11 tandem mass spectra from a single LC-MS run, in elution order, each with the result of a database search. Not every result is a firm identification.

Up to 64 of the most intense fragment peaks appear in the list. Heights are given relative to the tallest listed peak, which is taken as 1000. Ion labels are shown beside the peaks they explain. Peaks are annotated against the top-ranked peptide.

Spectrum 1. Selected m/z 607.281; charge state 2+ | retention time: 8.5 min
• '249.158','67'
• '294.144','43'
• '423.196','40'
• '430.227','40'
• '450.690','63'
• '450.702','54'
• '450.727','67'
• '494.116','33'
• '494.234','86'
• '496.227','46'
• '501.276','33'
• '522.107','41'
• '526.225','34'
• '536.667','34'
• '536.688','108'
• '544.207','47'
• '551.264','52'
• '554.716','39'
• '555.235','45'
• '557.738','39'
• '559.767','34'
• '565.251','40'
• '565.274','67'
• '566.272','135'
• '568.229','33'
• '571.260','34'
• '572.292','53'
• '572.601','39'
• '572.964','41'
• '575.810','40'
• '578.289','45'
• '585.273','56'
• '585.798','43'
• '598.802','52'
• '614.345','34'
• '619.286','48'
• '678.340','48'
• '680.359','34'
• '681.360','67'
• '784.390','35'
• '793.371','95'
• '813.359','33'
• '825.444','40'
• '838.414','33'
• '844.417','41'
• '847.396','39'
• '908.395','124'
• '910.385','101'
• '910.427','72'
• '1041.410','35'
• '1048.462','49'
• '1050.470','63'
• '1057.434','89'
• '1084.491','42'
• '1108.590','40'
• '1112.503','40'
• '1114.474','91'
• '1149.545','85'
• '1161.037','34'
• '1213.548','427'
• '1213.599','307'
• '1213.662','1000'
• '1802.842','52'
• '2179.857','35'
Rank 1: unknown

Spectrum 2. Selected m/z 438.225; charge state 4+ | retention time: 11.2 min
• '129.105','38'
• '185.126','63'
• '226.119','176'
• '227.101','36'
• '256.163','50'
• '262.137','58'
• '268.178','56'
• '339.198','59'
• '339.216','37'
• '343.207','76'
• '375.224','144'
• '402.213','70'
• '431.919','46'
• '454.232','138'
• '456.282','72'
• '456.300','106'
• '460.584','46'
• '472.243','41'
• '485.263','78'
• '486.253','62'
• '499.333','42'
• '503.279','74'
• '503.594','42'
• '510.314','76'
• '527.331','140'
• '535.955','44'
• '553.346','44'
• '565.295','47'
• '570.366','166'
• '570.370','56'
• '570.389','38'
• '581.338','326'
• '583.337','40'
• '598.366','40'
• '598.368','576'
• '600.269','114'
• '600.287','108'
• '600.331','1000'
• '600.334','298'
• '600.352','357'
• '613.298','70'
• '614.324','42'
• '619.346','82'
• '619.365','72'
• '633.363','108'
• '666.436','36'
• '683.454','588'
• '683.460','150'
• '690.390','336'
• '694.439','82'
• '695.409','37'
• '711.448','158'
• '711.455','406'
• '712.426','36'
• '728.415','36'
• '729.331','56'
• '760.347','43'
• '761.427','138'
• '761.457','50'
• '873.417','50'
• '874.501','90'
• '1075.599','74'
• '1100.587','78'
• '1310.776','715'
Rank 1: unidentified

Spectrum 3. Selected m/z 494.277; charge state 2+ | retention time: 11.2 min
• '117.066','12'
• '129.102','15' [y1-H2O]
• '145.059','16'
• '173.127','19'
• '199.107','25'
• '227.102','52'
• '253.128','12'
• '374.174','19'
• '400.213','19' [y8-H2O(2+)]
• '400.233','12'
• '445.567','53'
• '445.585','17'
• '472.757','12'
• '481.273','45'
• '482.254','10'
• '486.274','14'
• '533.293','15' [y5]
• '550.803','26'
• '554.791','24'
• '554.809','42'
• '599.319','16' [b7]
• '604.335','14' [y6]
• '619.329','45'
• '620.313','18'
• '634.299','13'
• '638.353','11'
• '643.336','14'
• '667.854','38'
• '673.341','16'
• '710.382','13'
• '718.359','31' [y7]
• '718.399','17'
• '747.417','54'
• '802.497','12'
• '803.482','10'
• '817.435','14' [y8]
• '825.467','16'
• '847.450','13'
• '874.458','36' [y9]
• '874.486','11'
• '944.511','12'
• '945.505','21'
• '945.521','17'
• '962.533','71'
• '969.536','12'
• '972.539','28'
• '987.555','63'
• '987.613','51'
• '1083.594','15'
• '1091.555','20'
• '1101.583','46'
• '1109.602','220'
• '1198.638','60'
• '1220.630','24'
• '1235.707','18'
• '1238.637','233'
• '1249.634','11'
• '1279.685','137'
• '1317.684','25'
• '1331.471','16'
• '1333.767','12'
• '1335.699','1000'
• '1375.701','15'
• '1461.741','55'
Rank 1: IGVNAGSLEK
ID confidence: 90%

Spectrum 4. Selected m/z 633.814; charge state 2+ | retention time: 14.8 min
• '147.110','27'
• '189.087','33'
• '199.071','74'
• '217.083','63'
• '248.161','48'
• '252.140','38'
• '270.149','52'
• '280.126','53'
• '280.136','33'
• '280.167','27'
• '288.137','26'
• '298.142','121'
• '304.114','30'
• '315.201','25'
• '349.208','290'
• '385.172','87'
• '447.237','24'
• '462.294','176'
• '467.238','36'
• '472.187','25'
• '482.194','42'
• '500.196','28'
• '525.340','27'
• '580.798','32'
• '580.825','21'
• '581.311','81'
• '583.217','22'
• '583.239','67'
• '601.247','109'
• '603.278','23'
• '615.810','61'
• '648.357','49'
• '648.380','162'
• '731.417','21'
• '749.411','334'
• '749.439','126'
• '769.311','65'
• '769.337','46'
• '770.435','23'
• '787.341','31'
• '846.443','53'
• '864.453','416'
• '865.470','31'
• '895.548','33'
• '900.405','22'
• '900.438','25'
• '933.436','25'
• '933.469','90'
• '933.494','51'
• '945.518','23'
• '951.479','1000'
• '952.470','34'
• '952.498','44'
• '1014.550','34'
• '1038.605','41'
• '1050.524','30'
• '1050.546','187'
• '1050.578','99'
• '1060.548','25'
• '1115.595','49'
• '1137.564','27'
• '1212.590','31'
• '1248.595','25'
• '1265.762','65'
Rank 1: not identified

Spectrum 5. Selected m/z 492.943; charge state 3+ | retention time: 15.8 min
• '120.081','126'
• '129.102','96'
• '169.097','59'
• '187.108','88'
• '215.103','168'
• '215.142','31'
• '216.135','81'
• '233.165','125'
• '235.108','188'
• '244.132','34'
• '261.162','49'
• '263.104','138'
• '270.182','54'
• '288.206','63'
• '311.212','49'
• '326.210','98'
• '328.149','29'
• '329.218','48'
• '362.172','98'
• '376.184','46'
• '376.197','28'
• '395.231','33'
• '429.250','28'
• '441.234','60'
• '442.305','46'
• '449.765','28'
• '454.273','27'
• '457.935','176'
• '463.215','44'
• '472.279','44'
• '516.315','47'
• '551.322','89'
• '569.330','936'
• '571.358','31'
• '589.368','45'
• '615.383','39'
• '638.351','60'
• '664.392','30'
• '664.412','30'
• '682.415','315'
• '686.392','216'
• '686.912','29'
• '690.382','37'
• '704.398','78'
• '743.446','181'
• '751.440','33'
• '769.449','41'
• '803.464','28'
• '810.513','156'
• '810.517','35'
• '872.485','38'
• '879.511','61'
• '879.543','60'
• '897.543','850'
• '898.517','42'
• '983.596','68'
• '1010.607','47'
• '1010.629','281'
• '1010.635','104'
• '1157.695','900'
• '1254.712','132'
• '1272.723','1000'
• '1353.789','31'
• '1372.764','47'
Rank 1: not identified

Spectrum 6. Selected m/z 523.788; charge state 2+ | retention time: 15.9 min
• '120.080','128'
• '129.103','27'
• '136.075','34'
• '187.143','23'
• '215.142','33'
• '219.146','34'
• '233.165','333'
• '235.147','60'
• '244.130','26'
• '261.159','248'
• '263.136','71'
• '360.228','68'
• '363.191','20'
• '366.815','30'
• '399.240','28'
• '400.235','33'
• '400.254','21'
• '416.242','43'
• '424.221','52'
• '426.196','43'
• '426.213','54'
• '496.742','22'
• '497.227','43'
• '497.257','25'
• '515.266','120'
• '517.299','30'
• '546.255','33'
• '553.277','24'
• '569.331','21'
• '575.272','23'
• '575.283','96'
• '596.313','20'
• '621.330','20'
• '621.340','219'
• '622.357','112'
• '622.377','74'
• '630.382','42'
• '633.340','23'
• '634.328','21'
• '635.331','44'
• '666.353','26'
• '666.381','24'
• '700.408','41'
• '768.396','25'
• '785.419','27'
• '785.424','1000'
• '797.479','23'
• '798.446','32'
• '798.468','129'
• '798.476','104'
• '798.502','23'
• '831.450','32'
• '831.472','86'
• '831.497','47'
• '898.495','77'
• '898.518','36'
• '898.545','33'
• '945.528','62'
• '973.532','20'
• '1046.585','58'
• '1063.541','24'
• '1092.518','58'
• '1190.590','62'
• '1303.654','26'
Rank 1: no peptide assigned

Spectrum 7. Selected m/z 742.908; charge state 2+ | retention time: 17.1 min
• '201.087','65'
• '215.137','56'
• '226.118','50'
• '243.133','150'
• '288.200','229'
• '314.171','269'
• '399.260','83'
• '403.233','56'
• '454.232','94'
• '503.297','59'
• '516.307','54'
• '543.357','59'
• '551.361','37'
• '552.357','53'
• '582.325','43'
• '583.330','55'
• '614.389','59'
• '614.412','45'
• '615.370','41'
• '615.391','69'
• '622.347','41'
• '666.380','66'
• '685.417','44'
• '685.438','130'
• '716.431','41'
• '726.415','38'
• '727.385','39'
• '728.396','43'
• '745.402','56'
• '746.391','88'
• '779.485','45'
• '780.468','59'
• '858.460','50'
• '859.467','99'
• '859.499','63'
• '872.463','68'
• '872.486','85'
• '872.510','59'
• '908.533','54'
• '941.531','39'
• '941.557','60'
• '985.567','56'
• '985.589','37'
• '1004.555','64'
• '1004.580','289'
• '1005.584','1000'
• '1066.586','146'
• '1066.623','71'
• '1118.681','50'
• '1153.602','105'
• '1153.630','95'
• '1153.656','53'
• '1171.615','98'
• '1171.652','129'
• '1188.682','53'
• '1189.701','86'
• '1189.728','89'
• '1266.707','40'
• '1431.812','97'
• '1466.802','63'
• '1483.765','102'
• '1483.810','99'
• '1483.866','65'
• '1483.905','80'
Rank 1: none found

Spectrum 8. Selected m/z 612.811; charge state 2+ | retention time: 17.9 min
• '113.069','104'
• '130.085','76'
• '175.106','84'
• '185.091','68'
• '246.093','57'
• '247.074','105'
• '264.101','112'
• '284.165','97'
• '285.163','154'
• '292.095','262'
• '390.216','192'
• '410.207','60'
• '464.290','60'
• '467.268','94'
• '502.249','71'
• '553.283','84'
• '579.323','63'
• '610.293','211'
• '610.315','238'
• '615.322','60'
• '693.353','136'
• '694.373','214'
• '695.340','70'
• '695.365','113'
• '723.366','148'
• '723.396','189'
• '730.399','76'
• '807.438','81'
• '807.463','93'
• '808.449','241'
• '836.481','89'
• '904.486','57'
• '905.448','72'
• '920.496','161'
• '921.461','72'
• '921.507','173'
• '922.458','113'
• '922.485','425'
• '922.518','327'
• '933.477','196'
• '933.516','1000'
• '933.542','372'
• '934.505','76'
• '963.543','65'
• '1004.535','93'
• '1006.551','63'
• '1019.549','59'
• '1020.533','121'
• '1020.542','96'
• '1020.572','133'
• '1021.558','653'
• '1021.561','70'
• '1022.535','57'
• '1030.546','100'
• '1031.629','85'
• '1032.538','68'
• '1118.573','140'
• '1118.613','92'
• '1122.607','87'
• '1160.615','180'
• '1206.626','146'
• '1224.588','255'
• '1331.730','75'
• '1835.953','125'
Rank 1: unknown

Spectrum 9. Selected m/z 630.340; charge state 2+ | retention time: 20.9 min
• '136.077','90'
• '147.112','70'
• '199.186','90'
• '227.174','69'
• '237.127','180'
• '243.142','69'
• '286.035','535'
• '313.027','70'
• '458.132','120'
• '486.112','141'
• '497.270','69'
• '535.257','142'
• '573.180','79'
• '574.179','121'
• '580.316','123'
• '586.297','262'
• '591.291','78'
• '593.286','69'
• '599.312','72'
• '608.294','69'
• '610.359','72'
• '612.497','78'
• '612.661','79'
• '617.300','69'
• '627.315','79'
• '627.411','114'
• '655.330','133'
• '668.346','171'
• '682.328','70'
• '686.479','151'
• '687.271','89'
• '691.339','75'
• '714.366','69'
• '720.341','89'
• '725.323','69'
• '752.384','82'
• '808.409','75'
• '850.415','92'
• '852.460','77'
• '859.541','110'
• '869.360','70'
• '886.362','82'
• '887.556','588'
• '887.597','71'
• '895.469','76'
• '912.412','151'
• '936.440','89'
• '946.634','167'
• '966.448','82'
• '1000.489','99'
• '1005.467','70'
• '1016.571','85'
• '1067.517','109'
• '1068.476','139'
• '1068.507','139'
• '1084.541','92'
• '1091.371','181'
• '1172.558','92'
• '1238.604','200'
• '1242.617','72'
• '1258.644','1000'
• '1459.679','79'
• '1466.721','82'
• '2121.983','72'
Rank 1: none found

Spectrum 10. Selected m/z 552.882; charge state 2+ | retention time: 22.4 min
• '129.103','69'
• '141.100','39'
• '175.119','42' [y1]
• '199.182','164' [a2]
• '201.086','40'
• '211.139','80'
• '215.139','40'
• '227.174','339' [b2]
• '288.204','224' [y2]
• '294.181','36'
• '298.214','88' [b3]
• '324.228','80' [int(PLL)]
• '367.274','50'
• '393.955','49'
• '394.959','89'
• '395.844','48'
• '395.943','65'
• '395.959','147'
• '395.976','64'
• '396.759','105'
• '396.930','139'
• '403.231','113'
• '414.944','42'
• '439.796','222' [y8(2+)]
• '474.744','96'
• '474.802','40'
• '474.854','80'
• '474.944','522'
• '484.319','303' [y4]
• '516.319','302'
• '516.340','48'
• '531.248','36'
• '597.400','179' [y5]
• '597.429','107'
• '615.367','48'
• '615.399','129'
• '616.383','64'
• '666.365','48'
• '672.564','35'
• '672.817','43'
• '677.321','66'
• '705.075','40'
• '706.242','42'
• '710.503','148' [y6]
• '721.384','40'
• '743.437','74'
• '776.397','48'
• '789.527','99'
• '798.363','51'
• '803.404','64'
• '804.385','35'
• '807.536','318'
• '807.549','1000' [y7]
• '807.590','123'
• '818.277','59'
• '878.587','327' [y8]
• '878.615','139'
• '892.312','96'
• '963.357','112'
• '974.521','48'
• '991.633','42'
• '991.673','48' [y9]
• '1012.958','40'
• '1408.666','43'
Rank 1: LLAPLLPVLR
ID confidence: 98%

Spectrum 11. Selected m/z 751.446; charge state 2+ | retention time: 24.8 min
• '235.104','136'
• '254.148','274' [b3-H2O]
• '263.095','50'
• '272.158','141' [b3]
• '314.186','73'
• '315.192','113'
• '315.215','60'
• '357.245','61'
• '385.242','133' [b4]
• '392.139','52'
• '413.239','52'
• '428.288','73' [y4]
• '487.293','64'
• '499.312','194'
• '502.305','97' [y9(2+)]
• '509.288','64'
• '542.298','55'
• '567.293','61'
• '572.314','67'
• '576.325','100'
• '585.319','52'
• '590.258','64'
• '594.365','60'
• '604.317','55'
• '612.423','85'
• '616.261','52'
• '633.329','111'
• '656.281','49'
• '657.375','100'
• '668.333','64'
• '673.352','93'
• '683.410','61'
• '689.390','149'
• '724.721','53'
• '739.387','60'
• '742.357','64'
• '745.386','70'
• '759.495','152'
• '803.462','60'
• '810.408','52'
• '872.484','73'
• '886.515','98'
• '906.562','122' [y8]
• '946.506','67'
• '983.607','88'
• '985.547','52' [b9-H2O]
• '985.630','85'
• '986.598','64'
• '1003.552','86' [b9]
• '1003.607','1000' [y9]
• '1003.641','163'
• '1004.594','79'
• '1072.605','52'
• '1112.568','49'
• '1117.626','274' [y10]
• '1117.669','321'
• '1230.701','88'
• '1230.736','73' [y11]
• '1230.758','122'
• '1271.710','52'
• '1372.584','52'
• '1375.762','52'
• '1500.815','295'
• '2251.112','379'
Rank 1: ASLLNPFFLALPAK
ID confidence: 90%

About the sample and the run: Proteolytic enzyme: trypsin. Source instrument: Q Exactive HF.